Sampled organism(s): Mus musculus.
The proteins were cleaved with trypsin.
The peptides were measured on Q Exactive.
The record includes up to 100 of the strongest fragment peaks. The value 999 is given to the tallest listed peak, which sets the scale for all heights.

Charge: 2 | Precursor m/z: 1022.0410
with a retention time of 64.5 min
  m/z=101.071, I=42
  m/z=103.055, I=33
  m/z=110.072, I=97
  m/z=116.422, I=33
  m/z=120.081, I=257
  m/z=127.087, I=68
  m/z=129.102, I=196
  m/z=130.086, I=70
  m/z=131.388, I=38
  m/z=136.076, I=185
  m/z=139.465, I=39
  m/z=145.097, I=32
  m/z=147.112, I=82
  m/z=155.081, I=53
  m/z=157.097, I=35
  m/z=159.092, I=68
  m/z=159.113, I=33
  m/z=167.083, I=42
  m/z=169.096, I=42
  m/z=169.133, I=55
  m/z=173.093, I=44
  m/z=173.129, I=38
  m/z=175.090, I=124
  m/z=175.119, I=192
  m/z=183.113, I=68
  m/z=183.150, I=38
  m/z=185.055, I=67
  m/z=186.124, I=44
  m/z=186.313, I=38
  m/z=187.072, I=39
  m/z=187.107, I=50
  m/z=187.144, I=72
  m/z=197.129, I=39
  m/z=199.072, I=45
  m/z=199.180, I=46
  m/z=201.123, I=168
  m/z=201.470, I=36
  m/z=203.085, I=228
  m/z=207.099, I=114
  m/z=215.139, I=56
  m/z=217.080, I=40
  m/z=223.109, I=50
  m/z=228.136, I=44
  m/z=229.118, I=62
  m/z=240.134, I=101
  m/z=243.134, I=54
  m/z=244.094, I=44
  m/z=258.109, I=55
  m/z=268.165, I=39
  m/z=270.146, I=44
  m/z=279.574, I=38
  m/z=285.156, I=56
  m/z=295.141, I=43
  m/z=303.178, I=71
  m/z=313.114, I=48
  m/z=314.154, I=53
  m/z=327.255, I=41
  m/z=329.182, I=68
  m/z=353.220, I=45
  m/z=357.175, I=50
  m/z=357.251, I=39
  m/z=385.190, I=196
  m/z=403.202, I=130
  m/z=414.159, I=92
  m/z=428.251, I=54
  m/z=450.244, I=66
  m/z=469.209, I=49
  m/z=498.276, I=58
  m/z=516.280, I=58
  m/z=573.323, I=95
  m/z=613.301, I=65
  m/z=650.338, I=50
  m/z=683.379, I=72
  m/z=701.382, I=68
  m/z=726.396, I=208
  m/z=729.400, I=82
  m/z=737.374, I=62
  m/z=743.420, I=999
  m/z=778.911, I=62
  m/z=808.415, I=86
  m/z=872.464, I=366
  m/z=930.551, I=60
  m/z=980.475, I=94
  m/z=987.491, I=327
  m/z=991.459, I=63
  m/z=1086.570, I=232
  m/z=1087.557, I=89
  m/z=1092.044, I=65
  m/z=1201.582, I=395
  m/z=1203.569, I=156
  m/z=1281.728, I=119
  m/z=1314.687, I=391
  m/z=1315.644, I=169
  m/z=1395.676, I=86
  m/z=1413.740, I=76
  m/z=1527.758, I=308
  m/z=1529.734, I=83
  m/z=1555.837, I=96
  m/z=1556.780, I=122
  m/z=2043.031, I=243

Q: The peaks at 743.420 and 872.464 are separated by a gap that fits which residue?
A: Delta = 129.044; match: glutamate (E) (residue mass 129.043).

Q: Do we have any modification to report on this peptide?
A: None to report.

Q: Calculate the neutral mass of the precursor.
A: The expression (m/z − 1.00728) × 2 evaluates to 2042.067 Da.

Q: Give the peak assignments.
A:
101.071,imm(Q)
120.081,imm(F)
169.133,PV-CO internal
173.129,VT-CO internal
175.090,a2
175.119,y1
183.113,VT-H2O internal
187.144,TI-CO internal
197.129,PV internal
201.123,VT internal
203.085,b2
215.139,TI internal
228.136,IN internal
229.118,LD internal
303.178,y2
329.182,TIN internal
385.190,b4-H2O
403.202,b4
428.251,VTIN internal
450.244,y3
498.276,b5-H2O
613.301,b6-NH3
726.396,y6-NH3
729.400,b7
743.420,y6
872.464,y7
987.491,y8
1201.582,y10
1413.740,y12

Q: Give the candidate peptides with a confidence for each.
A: AMVTINVLDVDEPPVFQR
Assignment confidence: strong, 90%

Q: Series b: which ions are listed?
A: b2, b4 and b7.

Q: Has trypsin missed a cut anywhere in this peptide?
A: None were missed.